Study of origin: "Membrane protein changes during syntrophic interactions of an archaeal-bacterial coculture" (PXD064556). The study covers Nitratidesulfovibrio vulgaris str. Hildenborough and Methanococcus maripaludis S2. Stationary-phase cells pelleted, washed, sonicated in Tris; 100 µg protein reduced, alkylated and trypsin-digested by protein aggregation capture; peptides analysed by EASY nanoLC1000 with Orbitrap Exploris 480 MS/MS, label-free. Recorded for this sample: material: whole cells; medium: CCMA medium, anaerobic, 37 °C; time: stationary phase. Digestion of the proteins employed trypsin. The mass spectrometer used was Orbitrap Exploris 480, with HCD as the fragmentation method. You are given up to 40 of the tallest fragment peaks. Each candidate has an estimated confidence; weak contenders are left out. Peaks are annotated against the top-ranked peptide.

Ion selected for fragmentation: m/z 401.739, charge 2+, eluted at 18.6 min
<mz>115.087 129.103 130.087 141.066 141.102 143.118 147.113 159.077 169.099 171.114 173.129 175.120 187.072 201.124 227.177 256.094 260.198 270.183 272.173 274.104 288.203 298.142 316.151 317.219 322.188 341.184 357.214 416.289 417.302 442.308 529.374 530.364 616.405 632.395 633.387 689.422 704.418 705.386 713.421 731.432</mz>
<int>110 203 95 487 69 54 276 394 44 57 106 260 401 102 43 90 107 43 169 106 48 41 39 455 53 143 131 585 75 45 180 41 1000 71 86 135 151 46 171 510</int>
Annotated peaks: 147.113 (y1 +K); 260.198 (y2 +L); 317.219 (y3 +G); 416.289 (y4 +V); 529.374 (y5 +L); 616.405 (y6 +S); 731.432 (y7 +D); 187.072 (b2 +AD); 274.104 (b3 +S); 129.103 (y1-H2O); 130.087 (y1-NH3); 713.421 (y7-H2O); 357.214 (y7-H2O(2+)); 256.094 (b3-H2O); 159.077 (a2); 143.118 (int(GL-CO)); 171.114 (int(GL)); 173.129 (int(SL-CO)); 201.124 (int(SL)); 270.183 (int(LVG)); 298.142 (int(DSL-H2O)); 316.151 (int(DSL))
Call: ADSLVGLK - 0.99
Modified residues: none
Molecular formula: C35H63N9O12
Intensity explained: 71%
Bond coverage: 7 of 7
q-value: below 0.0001
Protein match: ATP phosphoribosyltransferase (hisG, P62364)
Organism: Nitratidesulfovibrio vulgaris
Precursor neutral mass: 801.463 Da
Residues the ladder does not order: none